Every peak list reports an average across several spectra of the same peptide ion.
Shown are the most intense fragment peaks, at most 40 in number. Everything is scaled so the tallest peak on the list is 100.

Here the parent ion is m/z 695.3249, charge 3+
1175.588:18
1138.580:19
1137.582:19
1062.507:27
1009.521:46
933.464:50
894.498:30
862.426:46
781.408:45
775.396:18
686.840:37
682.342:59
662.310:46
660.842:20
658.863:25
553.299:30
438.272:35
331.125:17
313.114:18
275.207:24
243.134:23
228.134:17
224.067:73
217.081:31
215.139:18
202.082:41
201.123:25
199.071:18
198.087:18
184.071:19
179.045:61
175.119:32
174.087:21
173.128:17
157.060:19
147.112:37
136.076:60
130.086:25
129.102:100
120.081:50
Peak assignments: 147.112 [y1 +K]; 275.207 [y2 +K]; 438.272 [y3 +Y]; 553.299 [y4 +D]; 682.342 [y5 +E]; 781.408 [y6 +V]; 894.498 [y7 +L]; 1009.521 [y8 +D]; 1137.582 [y9 +Q]; 129.102 [y1-H2O]; 130.086 [y1-NH3]; 313.114 [b3-NH3]; 331.125 [NSE internal]; 136.076 [immonium Y]; 1138.580 [y9 isotope]
Possible peptides:
1. QNSELNNM[Oxidation]QDLVEDYKK [very high]
Formula: C86H138N24O34S
Matched intensity: 42%
Organism: Homo sapiens
Order not fixed by the main ion series: Q1-M8

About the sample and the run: The analysed material came from Homo sapiens. Precursors were fragmented using HCD.